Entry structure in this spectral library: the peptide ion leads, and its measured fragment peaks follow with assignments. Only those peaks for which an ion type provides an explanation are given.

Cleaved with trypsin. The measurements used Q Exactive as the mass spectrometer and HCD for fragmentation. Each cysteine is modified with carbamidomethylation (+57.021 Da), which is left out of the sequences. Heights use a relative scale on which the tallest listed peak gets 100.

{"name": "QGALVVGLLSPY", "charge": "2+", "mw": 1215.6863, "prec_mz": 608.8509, "peaks": [
  {"mz": 84.045, "intensity": 5.3, "assignment": "imm. Q-NH3"},
  {"mz": 86.097, "intensity": 70.3, "assignment": "imm. L/I"},
  {"mz": 101.071, "intensity": 6.4, "assignment": "a1"},
  {"mz": 129.066, "intensity": 2.0, "assignment": "internal-GA"},
  {"mz": 129.102, "intensity": 5.4, "assignment": "internal-VG-CO"},
  {"mz": 136.076, "intensity": 11.1, "assignment": "imm. Y"},
  {"mz": 143.118, "intensity": 5.5, "assignment": "internal-GL-CO"},
  {"mz": 157.097, "intensity": 3.6, "assignment": "internal-VG"},
  {"mz": 157.133, "intensity": 4.6, "assignment": "internal-AL-CO"},
  {"mz": 171.113, "intensity": 2.8, "assignment": "internal-GL"},
  {"mz": 173.129, "intensity": 3.6, "assignment": "internal-LS-CO"},
  {"mz": 182.081, "intensity": 3.8, "assignment": "y1"},
  {"mz": 183.113, "intensity": 2.1, "assignment": "internal-LS-H2O"},
  {"mz": 185.092, "intensity": 7.6, "assignment": "internal-SP"},
  {"mz": 185.129, "intensity": 3.5, "assignment": "internal-AL"},
  {"mz": 186.087, "intensity": 2.4, "assignment": "b2"},
  {"mz": 201.123, "intensity": 4.5, "assignment": "internal-LS"},
  {"mz": 242.149, "intensity": 3.9, "assignment": "internal-GAL"},
  {"mz": 257.124, "intensity": 4.9, "assignment": "b3"},
  {"mz": 279.134, "intensity": 100.0, "assignment": "y2"},
  {"mz": 341.218, "intensity": 4.4, "assignment": "internal-GALV"},
  {"mz": 353.181, "intensity": 3.2, "assignment": "b4-NH3"},
  {"mz": 366.166, "intensity": 13.3, "assignment": "y3"},
  {"mz": 370.207, "intensity": 3.4, "assignment": "b4"},
  {"mz": 371.229, "intensity": 2.5, "assignment": "internal-GLLS"},
  {"mz": 452.247, "intensity": 5.0, "assignment": "b5-NH3"},
  {"mz": 469.277, "intensity": 3.5, "assignment": "b5"},
  {"mz": 568.347, "intensity": 2.1, "assignment": "b6"},
  {"mz": 625.368, "intensity": 3.8, "assignment": "b7"},
  {"mz": 720.438, "intensity": 3.4, "assignment": "b8-H2O"},
  {"mz": 738.445, "intensity": 5.6, "assignment": "b8"},
  {"mz": 920.558, "intensity": 2.0, "assignment": "b10-H2O"}
]}
Match confidence: 99%

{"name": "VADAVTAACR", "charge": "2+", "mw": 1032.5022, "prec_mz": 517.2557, "peaks": [
  {"mz": 72.081, "intensity": 100.0, "assignment": "imm. V"},
  {"mz": 74.061, "intensity": 15.9, "assignment": "imm. T"},
  {"mz": 143.118, "intensity": 44.5, "assignment": "a2"},
  {"mz": 171.112, "intensity": 50.6, "assignment": "b2"},
  {"mz": 175.119, "intensity": 25.5, "assignment": "y1"},
  {"mz": 258.108, "intensity": 12.5, "assignment": "internal-ADA"},
  {"mz": 286.139, "intensity": 43.0, "assignment": "b3"},
  {"mz": 329.181, "intensity": 24.3, "assignment": "a4"},
  {"mz": 357.175, "intensity": 32.5, "assignment": "b4"},
  {"mz": 406.184, "intensity": 8.7, "assignment": "y3"},
  {"mz": 456.243, "intensity": 4.8, "assignment": "b5"},
  {"mz": 477.226, "intensity": 39.2, "assignment": "y4"},
  {"mz": 578.270, "intensity": 99.4, "assignment": "y5"},
  {"mz": 677.339, "intensity": 32.6, "assignment": "y6"},
  {"mz": 748.368, "intensity": 17.3, "assignment": "y7"},
  {"mz": 863.402, "intensity": 42.8, "assignment": "y8"},
  {"mz": 934.430, "intensity": 16.1, "assignment": "y9"}
]}
Match confidence: 99%

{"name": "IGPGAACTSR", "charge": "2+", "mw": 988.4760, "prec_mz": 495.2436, "peaks": [
  {"mz": 70.066, "intensity": 42.0, "assignment": "imm. P"},
  {"mz": 74.061, "intensity": 9.5, "assignment": "imm. T"},
  {"mz": 86.097, "intensity": 57.3, "assignment": "imm. L/I"},
  {"mz": 127.087, "intensity": 9.9, "assignment": "internal-GP-CO"},
  {"mz": 143.081, "intensity": 4.1, "assignment": "internal-AA"},
  {"mz": 143.118, "intensity": 8.9, "assignment": "a2"},
  {"mz": 155.081, "intensity": 19.2, "assignment": "internal-GP"},
  {"mz": 171.113, "intensity": 9.9, "assignment": "b2"},
  {"mz": 175.119, "intensity": 9.1, "assignment": "y1"},
  {"mz": 189.087, "intensity": 4.1, "assignment": "internal-TS"},
  {"mz": 226.118, "intensity": 6.9, "assignment": "internal-PGA"},
  {"mz": 283.139, "intensity": 6.1, "assignment": "internal-GPGA"},
  {"mz": 363.199, "intensity": 2.5, "assignment": "y3"},
  {"mz": 410.191, "intensity": 100.0, "assignment": "y8++"},
  {"mz": 429.695, "intensity": 5.0, "assignment": "y9-H2O++"},
  {"mz": 438.702, "intensity": 29.1, "assignment": "y9++"},
  {"mz": 523.229, "intensity": 13.4, "assignment": "y4"},
  {"mz": 594.265, "intensity": 22.2, "assignment": "y5"},
  {"mz": 665.304, "intensity": 10.5, "assignment": "y6"},
  {"mz": 722.322, "intensity": 27.9, "assignment": "y7"},
  {"mz": 819.378, "intensity": 5.5, "assignment": "y8"},
  {"mz": 876.397, "intensity": 10.8, "assignment": "y9"}
]}
Match confidence: 99%

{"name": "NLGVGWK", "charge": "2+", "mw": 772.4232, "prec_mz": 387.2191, "peaks": [
  {"mz": 72.081, "intensity": 19.0, "assignment": "imm. V"},
  {"mz": 84.081, "intensity": 10.2, "assignment": "imm. K-NH3"},
  {"mz": 86.097, "intensity": 100.0, "assignment": "imm. L/I"},
  {"mz": 87.056, "intensity": 10.3, "assignment": "a1"},
  {"mz": 129.102, "intensity": 17.8, "assignment": "y1-H2O"},
  {"mz": 130.086, "intensity": 7.4, "assignment": "y1-NH3"},
  {"mz": 147.113, "intensity": 16.9, "assignment": "y1"},
  {"mz": 159.091, "intensity": 11.3, "assignment": "imm. W"},
  {"mz": 200.139, "intensity": 58.3, "assignment": "a2"},
  {"mz": 216.113, "intensity": 2.5, "assignment": "internal-GW-CO"},
  {"mz": 228.134, "intensity": 10.9, "assignment": "b2"},
  {"mz": 244.107, "intensity": 3.1, "assignment": "internal-GW"},
  {"mz": 285.156, "intensity": 1.5, "assignment": "b3"},
  {"mz": 333.191, "intensity": 3.6, "assignment": "y2"},
  {"mz": 372.204, "intensity": 5.7, "assignment": "y3-H2O"},
  {"mz": 378.705, "intensity": 4.1, "assignment": "p-NH3++"},
  {"mz": 390.213, "intensity": 12.0, "assignment": "y3"},
  {"mz": 400.197, "intensity": 3.2, "assignment": "internal-GVGW"},
  {"mz": 489.281, "intensity": 3.7, "assignment": "y4"},
  {"mz": 546.302, "intensity": 36.9, "assignment": "y5"},
  {"mz": 659.382, "intensity": 4.0, "assignment": "y6"}
]}
Match confidence: 99%

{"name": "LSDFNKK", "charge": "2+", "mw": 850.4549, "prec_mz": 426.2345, "peaks": [
  {"mz": 84.081, "intensity": 5.4, "assignment": "imm. K-NH3"},
  {"mz": 86.097, "intensity": 100.0, "assignment": "imm. L/I"},
  {"mz": 120.081, "intensity": 4.8, "assignment": "imm. F"},
  {"mz": 129.102, "intensity": 8.8, "assignment": "y1-H2O"},
  {"mz": 130.086, "intensity": 3.2, "assignment": "y1-NH3"},
  {"mz": 147.112, "intensity": 3.9, "assignment": "y1"},
  {"mz": 173.128, "intensity": 19.8, "assignment": "a2"},
  {"mz": 201.123, "intensity": 11.8, "assignment": "b2"},
  {"mz": 243.144, "intensity": 3.2, "assignment": "internal-NK"},
  {"mz": 268.662, "intensity": 1.2, "assignment": "y4++"},
  {"mz": 275.208, "intensity": 4.1, "assignment": "y2"},
  {"mz": 298.138, "intensity": 1.1, "assignment": "b3-H2O"},
  {"mz": 326.176, "intensity": 1.6, "assignment": "y5++"},
  {"mz": 369.693, "intensity": 7.7, "assignment": "y6++"},
  {"mz": 389.249, "intensity": 2.8, "assignment": "y3"},
  {"mz": 536.318, "intensity": 6.2, "assignment": "y4"},
  {"mz": 651.347, "intensity": 13.3, "assignment": "y5"},
  {"mz": 738.376, "intensity": 25.1, "assignment": "y6"}
]}
Match confidence: 99%